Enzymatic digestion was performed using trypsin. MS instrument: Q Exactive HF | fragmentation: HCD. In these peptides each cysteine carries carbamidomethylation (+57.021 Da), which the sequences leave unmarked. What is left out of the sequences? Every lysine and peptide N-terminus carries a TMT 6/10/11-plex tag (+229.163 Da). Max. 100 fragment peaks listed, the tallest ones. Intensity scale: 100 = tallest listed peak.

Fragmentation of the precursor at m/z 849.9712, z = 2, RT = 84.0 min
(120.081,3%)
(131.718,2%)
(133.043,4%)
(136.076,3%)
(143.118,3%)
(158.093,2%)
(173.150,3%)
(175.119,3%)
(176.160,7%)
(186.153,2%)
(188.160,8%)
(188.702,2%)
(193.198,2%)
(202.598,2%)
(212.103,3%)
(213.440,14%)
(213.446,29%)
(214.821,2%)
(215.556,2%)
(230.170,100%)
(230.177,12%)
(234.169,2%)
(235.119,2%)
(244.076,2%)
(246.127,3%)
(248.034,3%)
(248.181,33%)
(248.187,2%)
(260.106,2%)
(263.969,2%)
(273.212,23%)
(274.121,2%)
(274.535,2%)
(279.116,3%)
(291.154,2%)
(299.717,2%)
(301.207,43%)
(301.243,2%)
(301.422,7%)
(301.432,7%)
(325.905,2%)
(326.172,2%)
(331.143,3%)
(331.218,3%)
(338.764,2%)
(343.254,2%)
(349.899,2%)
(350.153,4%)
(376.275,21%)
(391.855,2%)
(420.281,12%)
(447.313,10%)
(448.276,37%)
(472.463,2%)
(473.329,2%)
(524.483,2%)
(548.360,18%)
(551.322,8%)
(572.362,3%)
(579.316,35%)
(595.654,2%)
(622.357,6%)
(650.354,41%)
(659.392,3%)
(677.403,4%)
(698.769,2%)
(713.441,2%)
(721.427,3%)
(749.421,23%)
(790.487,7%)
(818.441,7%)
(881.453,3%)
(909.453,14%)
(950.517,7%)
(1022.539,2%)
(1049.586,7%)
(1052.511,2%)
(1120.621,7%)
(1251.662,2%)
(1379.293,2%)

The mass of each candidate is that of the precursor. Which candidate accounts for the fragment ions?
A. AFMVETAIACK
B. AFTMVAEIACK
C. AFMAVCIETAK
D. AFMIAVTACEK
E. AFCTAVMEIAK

Choose C, AFMAVCIETAK. A count of matched b and y ions gives 6 for A, 4 for B, 16 for C, 6 for D and 5 for E.

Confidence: 99%
Annotated peaks:
120.081,immonium F
133.043,immonium C(cam)
230.170,tag ion
246.127,internal-CI-CO
260.106,internal-VC
273.212,a1
274.121,internal-CI
279.116,internal-FM
301.207,b1
331.143,internal-AVC
350.153,internal-FMA
376.275,y1
420.281,a2
447.313,y2
448.276,b2
548.360,y3
551.322,a3
579.316,b3
622.357,a4
650.354,b4
659.392,y4-H2O
677.403,y4
721.427,a5
749.421,b5
790.487,y5
881.453,a6
909.453,b6
950.517,y6
1022.539,b7
1049.586,y7
1120.621,y8
1251.662,y9